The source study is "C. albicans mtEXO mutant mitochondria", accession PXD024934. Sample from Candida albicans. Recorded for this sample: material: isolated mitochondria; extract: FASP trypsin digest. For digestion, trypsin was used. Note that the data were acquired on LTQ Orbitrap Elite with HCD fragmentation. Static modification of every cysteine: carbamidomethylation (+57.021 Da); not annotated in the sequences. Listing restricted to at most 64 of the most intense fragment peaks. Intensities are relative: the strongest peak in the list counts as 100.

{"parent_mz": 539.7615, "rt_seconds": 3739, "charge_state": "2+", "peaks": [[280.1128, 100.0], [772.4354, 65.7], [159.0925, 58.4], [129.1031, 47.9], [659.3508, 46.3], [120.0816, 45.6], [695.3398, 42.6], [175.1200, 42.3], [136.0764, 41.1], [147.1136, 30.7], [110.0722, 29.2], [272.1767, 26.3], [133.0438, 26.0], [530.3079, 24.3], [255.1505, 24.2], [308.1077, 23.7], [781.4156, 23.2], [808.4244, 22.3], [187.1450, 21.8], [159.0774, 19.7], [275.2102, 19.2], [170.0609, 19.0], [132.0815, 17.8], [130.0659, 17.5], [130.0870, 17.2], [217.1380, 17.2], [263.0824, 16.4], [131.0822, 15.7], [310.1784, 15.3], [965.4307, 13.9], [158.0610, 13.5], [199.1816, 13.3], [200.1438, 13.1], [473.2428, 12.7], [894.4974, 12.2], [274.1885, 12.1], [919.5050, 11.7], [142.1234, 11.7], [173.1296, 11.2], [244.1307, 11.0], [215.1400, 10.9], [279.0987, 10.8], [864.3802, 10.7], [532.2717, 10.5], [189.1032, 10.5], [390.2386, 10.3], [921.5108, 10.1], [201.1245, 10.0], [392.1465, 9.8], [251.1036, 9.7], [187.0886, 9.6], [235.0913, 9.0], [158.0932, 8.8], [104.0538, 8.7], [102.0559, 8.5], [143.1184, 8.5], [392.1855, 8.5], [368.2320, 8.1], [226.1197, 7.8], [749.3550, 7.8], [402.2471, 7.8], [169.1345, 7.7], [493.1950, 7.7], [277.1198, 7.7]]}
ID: ITDFEYYK, firm
Molecular formula: C52H71N9O16 | Calculated monoisotopic mass: 1077.5019 Da | Precursor mass error: +6.1 ppm | Intensity explained: 22% | Bond coverage: 6 of 7 | Protein: AB hydrolase-1 domain-containing protein (CAALFM_C208390WA, Q59K70) | Location: 361-368 | Measured neutral mass: 1077.508 Da
Labelled peaks:
147.1136  y1
310.1784  y2
473.2428  y3
749.3550  y5
864.3802  y6
965.4307  y7
215.1400  b2
129.1031  y1-H2O
130.0870  y1-NH3
187.1450  a2
102.0559  Imm-E
120.0816  Imm-F
136.0764  Imm-Y
Likely interfering peptide: CFLEQNLR, 2+, precursor 540.27. Ions: y1 175.1200, b2 308.1077, y3 402.2471, y4 530.3079, y5 659.3508, y6 772.4354, y7 919.5050